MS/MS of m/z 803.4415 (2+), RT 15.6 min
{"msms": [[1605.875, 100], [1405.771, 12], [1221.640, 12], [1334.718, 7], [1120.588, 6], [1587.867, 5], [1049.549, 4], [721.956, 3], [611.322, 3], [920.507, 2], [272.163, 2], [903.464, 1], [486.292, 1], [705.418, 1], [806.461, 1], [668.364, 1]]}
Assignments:
| m/z | ion |
|---|---|
| 705.418 | y6 |
| 806.461 | y7 +T |
| 920.507 | y8 +N |
| 1049.549 | y9 +E |
| 1120.588 | y10 +A |
| 1221.640 | y11 +T |
| 611.322 | y11++ |
| 1334.718 | y12 +I |
| 1405.771 | y13 +A |
| 272.163 | b3 +SIA |
| 486.292 | b5 +IT |
| 668.364 | b7-H2O |
| 1605.875 | precursor |
Suggested sequence: SIAITAENTTESIKK
Match confidence: confident, 99%
Modifications: none
Chemical formula: C68H120N18O26
Monoisotopic mass: 1604.8621 Da
Intensity explained: 94%
Cleavages seen: 8 of 14
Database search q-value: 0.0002
Observed mass: 1604.868 Da

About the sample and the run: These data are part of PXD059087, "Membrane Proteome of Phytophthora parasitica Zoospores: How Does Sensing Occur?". The sample under study is from Phytophthora nicotianae. The sample: material: zoospore flagella membrane fraction; time: zoospore stage; medium: V8 liquid medium, then 2% water agar for 7 days, zoospores released in water; extract: membrane-enriched (Mem-PER), SDS-PAGE gel band in-gel tryptic digest. Peptides were generated by digestion with trypsin. Run on timsTOF Pro.